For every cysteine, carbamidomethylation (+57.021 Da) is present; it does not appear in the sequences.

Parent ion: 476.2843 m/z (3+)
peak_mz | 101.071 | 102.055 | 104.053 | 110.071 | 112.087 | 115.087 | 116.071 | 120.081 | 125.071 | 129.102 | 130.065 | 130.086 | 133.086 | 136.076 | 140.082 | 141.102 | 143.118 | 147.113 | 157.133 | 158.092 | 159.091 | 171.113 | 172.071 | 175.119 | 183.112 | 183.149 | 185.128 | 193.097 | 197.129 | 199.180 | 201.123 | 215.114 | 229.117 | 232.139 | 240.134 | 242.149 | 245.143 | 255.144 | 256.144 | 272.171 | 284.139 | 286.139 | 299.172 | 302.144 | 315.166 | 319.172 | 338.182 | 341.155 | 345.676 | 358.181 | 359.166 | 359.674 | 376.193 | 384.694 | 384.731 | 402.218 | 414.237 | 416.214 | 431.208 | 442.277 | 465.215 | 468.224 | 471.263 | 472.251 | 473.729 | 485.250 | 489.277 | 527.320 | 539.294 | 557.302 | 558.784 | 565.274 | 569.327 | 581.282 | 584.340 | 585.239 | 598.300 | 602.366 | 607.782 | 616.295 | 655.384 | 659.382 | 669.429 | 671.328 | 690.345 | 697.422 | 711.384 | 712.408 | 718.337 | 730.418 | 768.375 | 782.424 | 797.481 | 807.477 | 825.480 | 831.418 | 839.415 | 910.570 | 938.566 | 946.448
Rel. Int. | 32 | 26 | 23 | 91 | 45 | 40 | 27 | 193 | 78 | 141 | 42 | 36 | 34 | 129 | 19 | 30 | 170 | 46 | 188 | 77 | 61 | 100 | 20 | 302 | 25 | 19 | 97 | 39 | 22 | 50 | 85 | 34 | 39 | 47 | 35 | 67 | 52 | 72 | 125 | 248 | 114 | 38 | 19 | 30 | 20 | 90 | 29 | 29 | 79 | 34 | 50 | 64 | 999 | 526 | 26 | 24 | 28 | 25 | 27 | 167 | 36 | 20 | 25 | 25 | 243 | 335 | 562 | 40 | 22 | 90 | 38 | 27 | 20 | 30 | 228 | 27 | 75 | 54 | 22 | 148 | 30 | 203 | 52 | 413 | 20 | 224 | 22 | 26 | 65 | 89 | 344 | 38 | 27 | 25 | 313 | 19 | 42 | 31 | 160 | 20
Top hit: KGEVLGIAGLIGSGR, probability 99%
PTMs: none
Elemental formula: C62H111N19O19
Calculated monoisotopic mass: 1425.8304 Da
Share of listed intensity explained: 42%
Bonds covered: 12 of 14
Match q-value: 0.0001
Organism: Moorella thermoacetica
Measured neutral mass: 1425.831 Da
Order not shown by the fragments: K1-E3
Matched peaks: 102.055: imm E, 112.087: imm R-NH3, 158.092: y1-NH3, 175.119: y1, 215.114: y2-NH3, 232.139: y2, 242.149: internal GIA, 245.143: y5++, 286.139: internal GEV, 299.172: internal GIAG, 302.144: y3-NH3, 315.166: b3, 319.172: y3, 358.181: y4-H2O, 359.166: y4-NH3, 376.193: y4, 384.731: b8++, 414.237: b4, 471.263: y5-H2O, 472.251: y5-NH3, 489.277: y5, 527.320: b5, 584.340: b6, 602.366: y6, 659.382: y7, 669.429: a7, 697.422: b7, 712.408: y8-H2O, 730.418: y8, 797.481: a9, 807.477: b9-H2O, 825.480: b9, 910.570: a10, 938.566: b10

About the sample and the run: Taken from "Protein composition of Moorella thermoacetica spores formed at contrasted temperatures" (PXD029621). The sample analysed here came from Moorella thermoacetica ATCC 39073. The digesting enzyme was trypsin. MS2 spectra: HCD, acquired on Exactive Plus.